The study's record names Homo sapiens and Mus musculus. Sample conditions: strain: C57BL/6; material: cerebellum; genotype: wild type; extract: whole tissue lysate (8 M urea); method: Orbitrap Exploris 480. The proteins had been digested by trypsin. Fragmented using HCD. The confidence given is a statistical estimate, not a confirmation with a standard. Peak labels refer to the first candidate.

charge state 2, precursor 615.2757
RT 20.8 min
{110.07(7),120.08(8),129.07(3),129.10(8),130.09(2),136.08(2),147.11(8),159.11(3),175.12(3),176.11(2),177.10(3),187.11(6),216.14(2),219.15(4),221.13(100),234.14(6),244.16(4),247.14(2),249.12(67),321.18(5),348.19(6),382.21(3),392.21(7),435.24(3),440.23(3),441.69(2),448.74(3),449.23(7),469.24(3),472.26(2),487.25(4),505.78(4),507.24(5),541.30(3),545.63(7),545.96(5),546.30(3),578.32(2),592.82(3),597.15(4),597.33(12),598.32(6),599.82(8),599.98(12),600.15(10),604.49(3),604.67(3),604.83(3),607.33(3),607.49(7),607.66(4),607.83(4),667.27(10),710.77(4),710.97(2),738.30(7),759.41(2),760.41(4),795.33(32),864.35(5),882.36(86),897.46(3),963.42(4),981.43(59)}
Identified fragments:
- y1, 147.11
- y2, 234.14
- y3, 321.18
- y4, 392.21
- y5, 507.24
- y6, 667.27
- y7, 738.30
- y8, 795.33
- y9, 882.36
- y9 2+, 441.69
- y10, 981.43
- b2, 249.12
- b3, 348.19
- y1-H2O, 129.10
- y1-NH3, 130.09
- y2-H2O, 216.14
- y9-H2O, 864.35
- y10-H2O, 963.42
- a2, 221.13
- internal GA, 129.07
- internal VS-CO, 159.11
- internal VS, 187.11
- internal FV-CO, 219.15
- internal FV, 247.14
- imm(F), 120.08
Putative peptide: TFVSGAC(+57.02)DASSK
Confidence: very strong
Modified residues: carbamidomethylation on C7
Elemental formula: C50H80N14O20S
Calculated monoisotopic mass: 1228.5394 Da
Matched intensity: 72%
Residues whose order the peaks leave open: T1-F2